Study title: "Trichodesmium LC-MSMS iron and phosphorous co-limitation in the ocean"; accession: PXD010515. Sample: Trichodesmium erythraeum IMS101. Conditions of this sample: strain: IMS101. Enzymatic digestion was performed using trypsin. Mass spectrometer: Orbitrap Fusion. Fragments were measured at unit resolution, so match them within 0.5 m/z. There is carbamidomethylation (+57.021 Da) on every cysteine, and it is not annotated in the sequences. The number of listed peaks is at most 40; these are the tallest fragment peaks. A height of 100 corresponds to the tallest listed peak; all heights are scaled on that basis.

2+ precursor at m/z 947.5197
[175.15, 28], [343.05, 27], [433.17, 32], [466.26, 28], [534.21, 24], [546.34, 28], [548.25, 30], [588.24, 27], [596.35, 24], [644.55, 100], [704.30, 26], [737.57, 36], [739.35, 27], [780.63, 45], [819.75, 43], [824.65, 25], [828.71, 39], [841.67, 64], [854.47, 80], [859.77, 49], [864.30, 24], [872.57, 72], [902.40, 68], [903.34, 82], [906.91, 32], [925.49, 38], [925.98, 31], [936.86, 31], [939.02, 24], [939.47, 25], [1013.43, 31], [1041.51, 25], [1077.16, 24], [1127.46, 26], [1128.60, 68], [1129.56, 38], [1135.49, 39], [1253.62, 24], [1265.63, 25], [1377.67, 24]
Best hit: WNAQILRPSNTPEIVR
How sure: 60%
Next best: another sequence or form (confidence 40%)
Precursor neutral mass: 1893.025 Da
Fragment assignments:
[175.15, 28] "y1", [343.05, 27] "unassigned", [433.17, 32] "unassigned", [466.26, 28] "unassigned", [534.21, 24] "unassigned", [546.34, 28] "unassigned", [548.25, 30] "unassigned", [588.24, 27] "unassigned", [596.35, 24] "b5-NH3 or y5-NH3", [644.55, 100] "unassigned", [704.30, 26] "unassigned", [737.57, 36] "unassigned", [739.35, 27] "unassigned", [780.63, 45] "unassigned", [819.75, 43] "unassigned", [824.65, 25] "unassigned", [828.71, 39] "y7", [841.67, 64] "unassigned", [854.47, 80] "y15²⁺ or a7", [859.77, 49] "unassigned", [864.30, 24] "b7-H2O", [872.57, 72] "unassigned", [902.40, 68] "unassigned", [903.34, 82] "unassigned", [906.91, 32] "unassigned", [925.49, 38] "unassigned", [925.98, 31] "unassigned", [936.86, 31] "unassigned", [939.02, 24] "unassigned", [939.47, 25] "p-NH3²⁺", [1013.43, 31] "unassigned", [1041.51, 25] "unassigned", [1077.16, 24] "unassigned", [1127.46, 26] "unassigned", [1128.60, 68] "unassigned", [1129.56, 38] "unassigned", [1135.49, 39] "unassigned", [1253.62, 24] "a11", [1265.63, 25] "unassigned", [1377.67, 24] "y12-NH3"